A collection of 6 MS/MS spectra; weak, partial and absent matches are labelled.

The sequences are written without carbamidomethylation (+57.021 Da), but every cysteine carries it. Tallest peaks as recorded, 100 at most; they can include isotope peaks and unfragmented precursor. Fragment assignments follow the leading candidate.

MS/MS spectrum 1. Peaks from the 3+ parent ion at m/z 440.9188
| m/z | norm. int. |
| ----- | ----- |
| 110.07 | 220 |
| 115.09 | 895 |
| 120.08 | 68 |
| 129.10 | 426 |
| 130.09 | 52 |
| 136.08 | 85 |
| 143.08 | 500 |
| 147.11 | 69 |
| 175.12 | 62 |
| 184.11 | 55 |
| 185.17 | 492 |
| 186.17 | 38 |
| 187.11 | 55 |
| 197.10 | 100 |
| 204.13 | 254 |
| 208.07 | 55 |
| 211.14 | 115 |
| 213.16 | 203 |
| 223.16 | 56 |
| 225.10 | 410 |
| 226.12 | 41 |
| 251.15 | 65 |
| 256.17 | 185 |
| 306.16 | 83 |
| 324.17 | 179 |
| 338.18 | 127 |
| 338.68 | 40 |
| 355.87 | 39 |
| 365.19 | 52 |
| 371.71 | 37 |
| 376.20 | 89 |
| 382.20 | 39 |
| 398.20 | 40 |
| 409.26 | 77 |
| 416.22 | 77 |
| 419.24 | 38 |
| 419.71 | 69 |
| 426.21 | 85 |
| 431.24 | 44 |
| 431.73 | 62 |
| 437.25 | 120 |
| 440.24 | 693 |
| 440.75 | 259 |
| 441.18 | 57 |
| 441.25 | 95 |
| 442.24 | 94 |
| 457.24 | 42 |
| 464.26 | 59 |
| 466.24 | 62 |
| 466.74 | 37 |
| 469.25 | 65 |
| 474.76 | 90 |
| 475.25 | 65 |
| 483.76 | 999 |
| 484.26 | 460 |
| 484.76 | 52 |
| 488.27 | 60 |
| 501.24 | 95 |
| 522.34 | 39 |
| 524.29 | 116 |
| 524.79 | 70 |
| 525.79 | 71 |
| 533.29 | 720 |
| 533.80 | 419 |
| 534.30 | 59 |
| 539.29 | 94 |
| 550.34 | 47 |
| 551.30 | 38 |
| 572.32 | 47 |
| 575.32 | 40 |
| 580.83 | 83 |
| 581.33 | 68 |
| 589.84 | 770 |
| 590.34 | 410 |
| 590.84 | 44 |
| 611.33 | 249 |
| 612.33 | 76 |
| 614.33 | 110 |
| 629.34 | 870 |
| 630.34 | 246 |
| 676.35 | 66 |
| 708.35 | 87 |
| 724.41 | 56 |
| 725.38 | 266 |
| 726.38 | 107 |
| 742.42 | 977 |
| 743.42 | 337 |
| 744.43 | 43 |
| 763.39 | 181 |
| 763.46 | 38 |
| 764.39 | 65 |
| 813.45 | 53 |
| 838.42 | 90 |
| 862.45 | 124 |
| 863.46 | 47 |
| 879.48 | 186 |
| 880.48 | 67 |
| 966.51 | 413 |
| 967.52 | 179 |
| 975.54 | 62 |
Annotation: 147.11: y(1), 204.13: y(2), 416.22: y(4), 572.32: y(5), 629.34: y(6), 742.42: y(7), 371.71: y(7)^2, 879.48: y(8), 966.51: y(9), 483.76: y(9)^2, 533.29: y(10)^2, 355.87: y(10)^3, 589.84: y(11)^2, 129.10: y(1)-H2O, 130.09: y(1)-NH3, 187.11: y(2)-NH3, 398.20: y(4)-H2O, 611.33: y(6)-H2O, 724.41: y(7)-H2O, 862.45: y(8)-NH3, 431.24: y(8)-H2O^2, 431.73: y(8)-NH3^2, 474.76: y(9)-H2O^2, 524.29: y(10)-H2O^2, 580.83: y(11)-H2O^2, 185.17: internal LV-CO, 197.10: internal SH-CO, 213.16: internal LV, 223.16: internal HL-CO, 225.10: internal SH, 251.15: internal HL, 306.16: internal VSH-H2O, 324.17: internal VSH, 338.18: internal SHL, 426.21: internal GRPD, 437.25: internal LVSH, 110.07: immonium H, 186.17: internal LV-CO isotope, 475.25: y(9)-H2O^2 isotope, 484.26: y(9)^2 isotope, 484.76: y(9)^2 2nd isotope, 524.79: y(10)-H2O^2 isotope, 533.80: y(10)^2 isotope, 534.30: y(10)^2 2nd isotope, 581.33: y(11)-H2O^2 isotope, 590.34: y(11)^2 isotope, 590.84: y(11)^2 2nd isotope, 612.33: y(6)-H2O isotope, 630.34: y(6) isotope, 743.42: y(7) isotope, 744.43: y(7) 2nd isotope, 863.46: y(8)-NH3 isotope, 880.48: y(8) isotope, 967.52: y(9) isotope
Peptide candidates:
- (ac)-VLVSHLGRPDGK picked at isotope +1: very high, 99%
Formula: C58H98N18O17 | Neutral mass: 1319.735 Da (M+1 peak)

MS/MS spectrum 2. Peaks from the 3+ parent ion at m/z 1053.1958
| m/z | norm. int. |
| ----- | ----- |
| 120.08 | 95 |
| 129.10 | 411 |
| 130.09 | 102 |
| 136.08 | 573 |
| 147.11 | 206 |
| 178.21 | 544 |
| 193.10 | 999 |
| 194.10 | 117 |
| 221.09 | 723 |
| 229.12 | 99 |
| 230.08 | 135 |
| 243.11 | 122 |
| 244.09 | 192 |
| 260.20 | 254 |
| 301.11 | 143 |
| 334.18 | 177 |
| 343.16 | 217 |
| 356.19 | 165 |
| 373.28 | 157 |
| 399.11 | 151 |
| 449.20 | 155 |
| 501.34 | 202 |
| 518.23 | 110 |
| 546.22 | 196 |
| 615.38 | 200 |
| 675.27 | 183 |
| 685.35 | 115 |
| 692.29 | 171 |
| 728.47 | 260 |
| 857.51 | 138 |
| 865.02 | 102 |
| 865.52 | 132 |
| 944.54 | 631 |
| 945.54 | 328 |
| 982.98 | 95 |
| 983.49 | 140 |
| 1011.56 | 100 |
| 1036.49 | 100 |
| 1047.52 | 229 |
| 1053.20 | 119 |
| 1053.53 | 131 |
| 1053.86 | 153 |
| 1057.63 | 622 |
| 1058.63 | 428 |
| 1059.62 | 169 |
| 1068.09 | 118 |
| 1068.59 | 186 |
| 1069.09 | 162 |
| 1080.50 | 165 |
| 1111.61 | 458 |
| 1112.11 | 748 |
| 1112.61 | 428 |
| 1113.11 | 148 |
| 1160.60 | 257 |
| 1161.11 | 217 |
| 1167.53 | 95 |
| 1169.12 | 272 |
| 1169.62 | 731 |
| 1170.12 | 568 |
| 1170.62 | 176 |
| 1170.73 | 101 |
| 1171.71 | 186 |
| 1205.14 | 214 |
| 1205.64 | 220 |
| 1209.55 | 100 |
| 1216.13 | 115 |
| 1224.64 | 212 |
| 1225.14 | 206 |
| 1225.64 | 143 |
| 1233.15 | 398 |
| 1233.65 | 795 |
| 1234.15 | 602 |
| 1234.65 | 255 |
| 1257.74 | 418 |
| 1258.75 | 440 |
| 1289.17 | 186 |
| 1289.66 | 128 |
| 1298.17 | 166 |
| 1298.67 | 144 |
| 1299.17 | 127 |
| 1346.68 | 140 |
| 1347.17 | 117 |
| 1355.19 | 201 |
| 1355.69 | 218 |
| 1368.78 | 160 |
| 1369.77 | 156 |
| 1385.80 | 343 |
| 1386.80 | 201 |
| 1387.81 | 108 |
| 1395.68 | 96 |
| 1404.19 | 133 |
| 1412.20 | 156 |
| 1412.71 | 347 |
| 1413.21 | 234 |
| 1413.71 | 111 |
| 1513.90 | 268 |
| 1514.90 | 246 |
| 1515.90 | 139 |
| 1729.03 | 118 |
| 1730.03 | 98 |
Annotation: no ion series assigned
Peptide candidates: no confident match
Neutral mass: 3156.566 Da

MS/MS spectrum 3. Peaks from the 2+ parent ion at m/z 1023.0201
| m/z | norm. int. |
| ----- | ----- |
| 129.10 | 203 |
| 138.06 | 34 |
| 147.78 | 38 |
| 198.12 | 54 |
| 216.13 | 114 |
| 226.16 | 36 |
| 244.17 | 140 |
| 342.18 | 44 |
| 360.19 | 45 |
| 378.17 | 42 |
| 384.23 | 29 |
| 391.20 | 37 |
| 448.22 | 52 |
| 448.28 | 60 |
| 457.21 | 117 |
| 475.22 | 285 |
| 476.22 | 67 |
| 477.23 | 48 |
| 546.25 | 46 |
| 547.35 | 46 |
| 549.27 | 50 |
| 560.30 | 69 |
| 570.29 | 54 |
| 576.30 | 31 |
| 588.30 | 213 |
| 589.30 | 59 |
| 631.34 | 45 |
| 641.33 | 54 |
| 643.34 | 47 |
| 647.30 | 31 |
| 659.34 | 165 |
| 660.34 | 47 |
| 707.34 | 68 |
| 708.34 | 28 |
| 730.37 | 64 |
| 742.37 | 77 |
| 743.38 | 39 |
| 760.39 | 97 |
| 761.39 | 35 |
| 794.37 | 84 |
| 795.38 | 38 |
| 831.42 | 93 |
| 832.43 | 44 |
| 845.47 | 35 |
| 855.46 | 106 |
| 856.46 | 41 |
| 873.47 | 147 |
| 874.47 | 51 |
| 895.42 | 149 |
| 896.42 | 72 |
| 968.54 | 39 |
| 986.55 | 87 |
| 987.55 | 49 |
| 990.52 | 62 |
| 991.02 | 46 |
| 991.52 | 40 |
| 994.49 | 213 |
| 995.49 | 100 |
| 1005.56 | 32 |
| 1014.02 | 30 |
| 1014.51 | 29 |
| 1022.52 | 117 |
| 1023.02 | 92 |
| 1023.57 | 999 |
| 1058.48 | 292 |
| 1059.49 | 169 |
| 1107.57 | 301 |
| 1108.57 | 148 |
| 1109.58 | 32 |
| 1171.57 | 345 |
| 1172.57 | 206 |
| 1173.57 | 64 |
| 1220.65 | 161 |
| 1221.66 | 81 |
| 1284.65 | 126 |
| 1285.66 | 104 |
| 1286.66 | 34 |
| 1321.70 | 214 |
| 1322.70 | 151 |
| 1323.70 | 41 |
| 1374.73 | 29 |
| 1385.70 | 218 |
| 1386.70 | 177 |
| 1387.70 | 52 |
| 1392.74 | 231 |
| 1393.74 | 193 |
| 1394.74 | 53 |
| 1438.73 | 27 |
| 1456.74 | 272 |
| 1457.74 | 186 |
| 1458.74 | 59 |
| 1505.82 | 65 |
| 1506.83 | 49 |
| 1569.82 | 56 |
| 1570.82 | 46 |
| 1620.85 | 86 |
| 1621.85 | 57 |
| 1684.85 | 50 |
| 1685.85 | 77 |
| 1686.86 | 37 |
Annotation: 244.17: y(2), 391.20: y(3), 448.22: y(4), 549.27: y(5), 707.34: y(7), 794.37: y(8), 895.42: y(9), 1058.48: y(10), 1171.57: y(11), 1284.65: y(12), 1385.70: y(13), 1456.74: y(14), 1569.82: y(15), 1684.85: y(16), 360.19: b(4), 475.22: b(5), 588.30: b(6), 659.34: b(7), 760.39: b(8), 873.47: b(9), 986.55: b(10), 129.10: y(1)-H2O, 226.16: y(2)-H2O, 384.23: y(4)-CH4SO, 643.34: y(7)-CH4SO, 730.37: y(8)-CH4SO, 831.42: y(9)-CH4SO, 994.49: y(10)-CH4SO, 1107.57: y(11)-CH4SO, 1220.65: y(12)-CH4SO, 1321.70: y(13)-CH4SO, 1392.74: y(14)-CH4SO, 1438.73: y(14)-H2O, 1505.82: y(15)-CH4SO, 1620.85: y(16)-CH4SO, 342.18: b(4)-H2O, 457.21: b(5)-H2O, 570.29: b(6)-H2O, 641.33: b(7)-H2O, 742.37: b(8)-H2O, 855.46: b(9)-H2O, 968.54: b(10)-H2O, 560.30: a(6), 631.34: a(7), 845.47: a(9), 990.52: p-CH4SO^2, 1022.52: p^2, 198.12: internal SK-H2O, 216.13: internal SK, 476.22: b(5) isotope, 589.30: b(6) isotope, 660.34: b(7) isotope, 708.34: y(7) isotope, 743.38: b(8)-H2O isotope, 761.39: b(8) isotope, 795.38: y(8) isotope, 832.43: y(9)-CH4SO isotope, 856.46: b(9)-H2O isotope, 874.47: b(9) isotope, 896.42: y(9) isotope, 987.55: b(10) isotope, 991.02: p-CH4SO^2 isotope, 991.52: p-CH4SO^2 2nd isotope, 995.49: y(10)-CH4SO isotope, 1023.02: p^2 isotope, 1059.49: y(10) isotope, 1108.57: y(11)-CH4SO isotope, 1109.58: y(11)-CH4SO 2nd isotope, 1172.57: y(11) isotope, 1173.57: y(11) 2nd isotope, 1221.66: y(12)-CH4SO isotope, 1285.66: y(12) isotope, 1286.66: y(12) 2nd isotope, 1322.70: y(13)-CH4SO isotope, 1323.70: y(13)-CH4SO 2nd isotope, 1386.70: y(13) isotope, 1387.70: y(13) 2nd isotope, 1393.74: y(14)-CH4SO isotope, 1394.74: y(14)-CH4SO 2nd isotope, 1457.74: y(14) isotope, 1458.74: y(14) 2nd isotope, 1506.83: y(15)-CH4SO isotope, 1570.82: y(15) isotope, 1621.85: y(16)-CH4SO isotope, 1685.85: y(16) isotope, 1686.86: y(16) 2nd isotope
Peptide candidates:
- GSSKDIATIIYTSGTTGM(ox)PK picked at isotope +1: very high, 99%
Formula: C87H146N22O32S | Neutral mass: 2044.026 Da (M+1 peak)

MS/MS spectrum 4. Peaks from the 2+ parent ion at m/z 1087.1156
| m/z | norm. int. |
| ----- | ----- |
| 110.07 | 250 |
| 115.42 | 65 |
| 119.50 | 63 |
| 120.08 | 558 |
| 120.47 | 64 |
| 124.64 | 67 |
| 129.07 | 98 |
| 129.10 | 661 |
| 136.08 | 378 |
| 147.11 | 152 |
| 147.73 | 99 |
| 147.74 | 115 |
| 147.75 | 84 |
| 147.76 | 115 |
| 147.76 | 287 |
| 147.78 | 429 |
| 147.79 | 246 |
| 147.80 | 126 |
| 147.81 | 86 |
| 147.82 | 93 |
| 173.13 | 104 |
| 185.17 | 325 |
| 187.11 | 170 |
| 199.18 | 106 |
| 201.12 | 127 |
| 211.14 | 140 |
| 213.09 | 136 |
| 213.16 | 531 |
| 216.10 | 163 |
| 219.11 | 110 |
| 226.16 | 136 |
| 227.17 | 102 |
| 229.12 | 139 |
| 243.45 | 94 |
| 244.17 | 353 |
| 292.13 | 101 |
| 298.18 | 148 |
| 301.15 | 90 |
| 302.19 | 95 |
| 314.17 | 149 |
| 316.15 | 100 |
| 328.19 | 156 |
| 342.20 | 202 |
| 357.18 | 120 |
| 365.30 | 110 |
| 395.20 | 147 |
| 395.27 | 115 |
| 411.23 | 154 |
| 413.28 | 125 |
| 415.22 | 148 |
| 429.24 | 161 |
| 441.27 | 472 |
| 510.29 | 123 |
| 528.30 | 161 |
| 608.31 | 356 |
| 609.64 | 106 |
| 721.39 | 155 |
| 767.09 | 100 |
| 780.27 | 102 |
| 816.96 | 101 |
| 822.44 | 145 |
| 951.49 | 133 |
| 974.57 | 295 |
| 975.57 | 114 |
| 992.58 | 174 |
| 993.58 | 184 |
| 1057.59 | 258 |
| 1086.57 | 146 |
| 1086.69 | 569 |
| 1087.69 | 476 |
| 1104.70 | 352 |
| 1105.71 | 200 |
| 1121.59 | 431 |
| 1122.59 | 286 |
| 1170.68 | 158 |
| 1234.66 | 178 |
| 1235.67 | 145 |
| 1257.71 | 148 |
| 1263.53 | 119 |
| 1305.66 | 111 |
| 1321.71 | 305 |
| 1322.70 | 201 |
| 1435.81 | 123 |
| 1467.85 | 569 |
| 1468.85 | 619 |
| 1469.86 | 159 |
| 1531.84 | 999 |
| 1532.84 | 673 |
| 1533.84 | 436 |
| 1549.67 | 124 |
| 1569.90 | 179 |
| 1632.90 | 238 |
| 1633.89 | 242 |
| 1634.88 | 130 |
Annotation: 147.11: y(1), 395.20: y(3), 608.31: y(6), 721.39: y(7), 822.44: y(8), 951.49: y(9), 1121.59: y(11), 1234.66: y(12), 1321.71: y(13), 1531.84: y(15), 1632.90: y(16), 816.96: y(16)^2, 213.16: b(2), 441.27: b(4), 129.10: y(1)-H2O, 1057.59: y(11)-CH4SO, 1170.68: y(12)-CH4SO, 1257.71: y(13)-CH4SO, 1467.85: y(15)-CH4SO, 185.17: a(2), 413.28: a(4), 298.18: internal VTP, 316.15: internal DVT, 328.19: internal LDV, 342.20: internal LLD, 429.24: internal LDVT, 1122.59: y(11) isotope, 1235.67: y(12) isotope, 1322.70: y(13) isotope, 1468.85: y(15)-CH4SO isotope, 1469.86: y(15)-CH4SO 2nd isotope, 1532.84: y(15) isotope, 1533.84: y(15) 2nd isotope, 1633.89: y(16) isotope, 1634.88: y(16) 2nd isotope
Peptide candidates:
- VLLDVTPLSLGIETLGGVM(ox)TK picked at isotope +1: very high, 99%
Formula: C97H170N22O31S | Neutral mass: 2172.217 Da (M+1 peak)

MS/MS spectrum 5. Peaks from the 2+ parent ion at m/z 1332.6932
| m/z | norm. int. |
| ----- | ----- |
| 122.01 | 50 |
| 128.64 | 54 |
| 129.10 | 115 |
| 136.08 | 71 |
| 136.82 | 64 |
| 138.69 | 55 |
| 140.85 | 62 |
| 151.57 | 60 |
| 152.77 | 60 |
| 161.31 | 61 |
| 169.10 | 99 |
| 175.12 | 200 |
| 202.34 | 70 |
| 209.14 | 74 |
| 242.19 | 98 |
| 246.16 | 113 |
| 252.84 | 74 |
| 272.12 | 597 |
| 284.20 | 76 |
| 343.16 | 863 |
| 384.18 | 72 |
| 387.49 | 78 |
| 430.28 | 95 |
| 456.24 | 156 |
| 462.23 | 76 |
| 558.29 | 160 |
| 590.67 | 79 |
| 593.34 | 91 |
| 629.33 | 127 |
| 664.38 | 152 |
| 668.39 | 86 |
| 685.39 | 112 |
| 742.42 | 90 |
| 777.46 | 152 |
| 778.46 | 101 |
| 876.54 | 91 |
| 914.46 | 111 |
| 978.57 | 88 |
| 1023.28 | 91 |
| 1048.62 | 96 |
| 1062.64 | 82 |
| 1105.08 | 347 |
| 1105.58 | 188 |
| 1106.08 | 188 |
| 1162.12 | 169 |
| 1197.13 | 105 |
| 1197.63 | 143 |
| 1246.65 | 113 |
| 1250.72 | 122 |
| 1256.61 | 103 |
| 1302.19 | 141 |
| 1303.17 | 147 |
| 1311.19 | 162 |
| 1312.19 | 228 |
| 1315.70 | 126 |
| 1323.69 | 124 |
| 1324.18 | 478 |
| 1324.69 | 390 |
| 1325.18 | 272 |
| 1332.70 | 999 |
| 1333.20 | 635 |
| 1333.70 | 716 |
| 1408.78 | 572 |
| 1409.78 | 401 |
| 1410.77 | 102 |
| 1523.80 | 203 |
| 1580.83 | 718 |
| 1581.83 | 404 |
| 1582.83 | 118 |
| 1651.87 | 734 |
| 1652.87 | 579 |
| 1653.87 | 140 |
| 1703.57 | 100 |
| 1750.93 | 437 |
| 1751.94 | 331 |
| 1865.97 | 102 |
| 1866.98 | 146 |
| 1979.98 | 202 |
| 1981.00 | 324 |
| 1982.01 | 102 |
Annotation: 175.12: y(1), 246.16: y(2), 430.28: y(4), 593.34: y(5), 664.38: y(6), 777.46: y(7), 876.54: y(8), 1048.62: y(10), 1250.72: y(12), 1408.78: y(14), 1523.80: y(15), 1580.83: y(16), 1651.87: y(17), 1750.93: y(18), 1865.97: y(19), 1981.00: y(20), 1162.12: y(23)^2, 914.46: b(8), 1256.61: b(12), 1323.69: p-H2O^2, 1324.18: p-NH3^2, 1332.70: p^2, 242.19: internal IK, 284.20: internal VAI, 343.16: internal DVAG, 136.08: immonium Y, 778.46: y(7) isotope, 1324.69: p-NH3^2 isotope, 1325.18: p-NH3^2 2nd isotope, 1333.20: p^2 isotope, 1333.70: p^2 2nd isotope, 1409.78: y(14) isotope, 1410.77: y(14) 2nd isotope, 1581.83: y(16) isotope, 1582.83: y(16) 2nd isotope, 1652.87: y(17) isotope, 1653.87: y(17) 2nd isotope, 1751.94: y(18) isotope, 1866.98: y(19) isotope, 1982.01: y(20) isotope
Peptide candidates:
- (ac)-EVAIKTN(deam)DVAGDGTTTATVLAYAIAR: high, 95%
- (ac)-EVAIKTNDVAGDGTTTATVLAYAIAR picked at isotope +1: very low, 5%
Formula: C115H190N30O42 | Mass error: +2.4 ppm | Neutral mass: 2663.372 Da

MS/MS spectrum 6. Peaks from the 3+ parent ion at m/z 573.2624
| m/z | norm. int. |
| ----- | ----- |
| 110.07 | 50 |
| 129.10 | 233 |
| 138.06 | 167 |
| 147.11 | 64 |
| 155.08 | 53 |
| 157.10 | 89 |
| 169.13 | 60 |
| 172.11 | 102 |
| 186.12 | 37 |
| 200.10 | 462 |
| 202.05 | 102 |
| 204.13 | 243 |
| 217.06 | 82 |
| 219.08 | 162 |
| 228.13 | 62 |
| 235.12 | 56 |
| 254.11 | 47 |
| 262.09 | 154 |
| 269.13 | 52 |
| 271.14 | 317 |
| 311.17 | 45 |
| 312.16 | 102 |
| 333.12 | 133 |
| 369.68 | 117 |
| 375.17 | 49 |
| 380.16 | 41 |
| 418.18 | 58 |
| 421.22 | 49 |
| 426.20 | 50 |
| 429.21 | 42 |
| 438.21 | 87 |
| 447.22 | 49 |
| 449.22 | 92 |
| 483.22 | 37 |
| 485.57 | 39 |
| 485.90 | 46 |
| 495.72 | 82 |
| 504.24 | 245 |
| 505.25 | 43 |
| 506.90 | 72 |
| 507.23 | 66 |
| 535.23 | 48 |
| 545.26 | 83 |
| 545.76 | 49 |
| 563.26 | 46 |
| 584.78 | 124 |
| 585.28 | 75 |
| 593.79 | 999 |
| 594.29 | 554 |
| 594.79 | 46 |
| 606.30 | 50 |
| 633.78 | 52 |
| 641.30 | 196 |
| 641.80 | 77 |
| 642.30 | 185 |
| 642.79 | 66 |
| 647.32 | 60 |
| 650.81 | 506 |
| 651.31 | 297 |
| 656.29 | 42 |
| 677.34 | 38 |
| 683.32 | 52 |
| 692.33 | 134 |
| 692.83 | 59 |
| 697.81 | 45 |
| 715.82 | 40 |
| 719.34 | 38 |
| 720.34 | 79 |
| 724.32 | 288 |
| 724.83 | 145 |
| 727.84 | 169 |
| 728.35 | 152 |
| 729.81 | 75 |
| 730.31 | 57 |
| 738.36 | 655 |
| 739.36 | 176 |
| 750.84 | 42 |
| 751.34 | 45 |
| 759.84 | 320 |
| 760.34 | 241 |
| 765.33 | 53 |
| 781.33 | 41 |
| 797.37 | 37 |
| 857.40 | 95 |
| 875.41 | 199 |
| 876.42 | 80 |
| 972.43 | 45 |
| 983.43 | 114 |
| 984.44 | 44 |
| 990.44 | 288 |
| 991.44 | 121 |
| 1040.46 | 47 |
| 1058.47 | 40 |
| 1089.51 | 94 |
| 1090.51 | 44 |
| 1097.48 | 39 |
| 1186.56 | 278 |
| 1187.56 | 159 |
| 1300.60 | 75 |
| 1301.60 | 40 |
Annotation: 147.11: y(1), 204.13: y(2), 447.22: y(5), 504.24: y(6), 641.30: y(7), 738.36: y(8), 369.68: y(8)^2, 875.41: y(9), 438.21: y(9)^2, 990.44: y(10), 495.72: y(10)^2, 1089.51: y(11), 545.26: y(11)^2, 1186.56: y(12), 593.79: y(12)^2, 1300.60: y(13), 650.81: y(13)^2, 724.32: y(14)^2, 483.22: y(14)^3, 759.84: y(15)^2, 506.90: y(15)^3, 129.10: y(1)-H2O, 186.12: y(2)-H2O, 429.21: y(5)-H2O, 720.34: y(8)-H2O, 857.40: y(9)-H2O, 972.43: y(10)-H2O, 584.78: y(12)-H2O^2, 692.33: y(14)-CH4SO^2, 715.82: y(14)-NH3^2, 727.84: y(15)-CH4SO^2, 750.84: y(15)-H2O^2, 751.34: y(15)-NH3^2, 1058.47: b(10)-H2O, 219.08: internal AM(ox), 235.12: internal HP, 262.09: internal M(ox)N, 311.17: internal NPV, 312.16: internal PVD, 333.12: internal AM(ox)N, 426.20: internal NPVD, 449.22: internal PVDH, 535.23: internal PHGGGE, 683.32: internal PVDHPH, 110.07: immonium H, 505.25: y(6) isotope, 507.23: y(15)^3 isotope, 545.76: y(11)^2 isotope, 585.28: y(12)-H2O^2 isotope, 594.29: y(12)^2 isotope, 594.79: y(12)^2 2nd isotope, 642.30: y(7) isotope, 651.31: y(13)^2 isotope, 692.83: y(14)-CH4SO^2 isotope, 724.83: y(14)^2 isotope, 728.35: y(15)-CH4SO^2 isotope, 739.36: y(8) isotope, 760.34: y(15)^2 isotope, 876.42: y(9) isotope, 991.44: y(10) isotope, 1090.51: y(11) isotope, 1187.56: y(12) isotope, 1301.60: y(13) isotope
Peptide candidates:
- (ac)-GVAM(ox)NPVDHPHGGGEGK picked at isotope +1: very high, 99%
Formula: C71H109N23O25S | Neutral mass: 1716.765 Da (M+1 peak)

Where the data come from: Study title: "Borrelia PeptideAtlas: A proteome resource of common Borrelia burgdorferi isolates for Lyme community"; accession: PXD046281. Species sampled: Borreliella burgdorferi.